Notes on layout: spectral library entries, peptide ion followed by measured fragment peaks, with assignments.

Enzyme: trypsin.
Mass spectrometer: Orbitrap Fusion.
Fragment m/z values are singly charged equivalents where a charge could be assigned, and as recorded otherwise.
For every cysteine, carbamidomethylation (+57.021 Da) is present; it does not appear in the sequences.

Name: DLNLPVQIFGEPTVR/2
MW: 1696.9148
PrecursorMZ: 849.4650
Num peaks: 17
102.861 8
111.043 7
113.218 8
169.134 8
199.955 8
201.122 21 a(2)+
229.118 31 b(2)+
343.162 57 b(3)+
472.281 13 y(4)+
593.827 8
658.359 10 y(6)+
733.745 9
805.413 28 y(7)+
821.371 9
918.488 15 y(8)+
1242.678 100 y(11)+
1244.693 9
Chance of being right: 99%

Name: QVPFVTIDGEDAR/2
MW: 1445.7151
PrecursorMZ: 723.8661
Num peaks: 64
101.071 34 a(1)+
102.056 15 imm E
110.072 26
119.081 25
120.081 29 imm F
124.254 9
129.066 16
129.102 61
130.065 26
130.086 27
133.044 12
136.076 43
143.118 23
147.113 53
155.118 26
157.094 9
159.092 65
160.043 20
171.113 26
171.149 8
173.128 10
175.119 26 y(1)+
176.021 14
178.053 75
181.097 9
182.129 20
183.113 55
192.014 9
199.108 43
200.139 100 a(2)+
201.123 24
210.026 49
217.134 41
220.400 9
220.423 20
220.449 14
227.102 35
228.135 36 b(2)+
230.114 53
241.138 8
245.129 54
246.155 34 y(2)+
246.182 27
289.097 23
292.129 9
302.376 11
308.162 9 b(3)-NH3+
311.169 9
326.171 8
328.149 35
344.197 21 int(VPF)
427.222 23
472.276 45
523.589 9
547.250 29 y(5)+
662.279 15 y(6)+
755.407 9
775.358 14 y(7)+
868.484 32
876.400 52 y(8)+
932.480 35
975.466 25 y(9)+
1039.515 11
1219.596 96 y(11)+
Chance of being right: 99%

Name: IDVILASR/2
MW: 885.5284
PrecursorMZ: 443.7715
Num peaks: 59
101.060 9
110.071 15
114.017 7
115.021 40
120.081 38
129.102 19
130.086 24
131.118 8
136.075 68
147.113 43
149.045 11
157.133 8
158.092 10 y(1)-NH3+
159.091 48
160.043 47
167.055 10
172.071 10
173.128 14
174.031 7
175.119 47 y(1)+
178.052 12
183.113 20
183.148 16
185.165 28
187.108 35
189.036 7
201.123 59 a(2)+
210.024 35
215.102 18
220.063 24
220.419 33
221.084 27
227.509 8
229.119 77 b(2)+
232.008 9
239.095 68
240.094 12
249.159 16
260.039 9
260.196 10
262.151 9 y(2)+
310.175 24 b(3)-H2O+
328.186 23 b(3)+
330.201 15
333.187 31 y(3)+
344.975 23
359.026 8
382.020 8
383.026 45
384.017 65
446.272 87 y(4)+
496.253 9
559.357 100 y(5)+
611.282 20
615.377 9
658.418 65 y(6)+
773.456 67 y(7)+
774.323 16
775.410 8
Chance of being right: 99%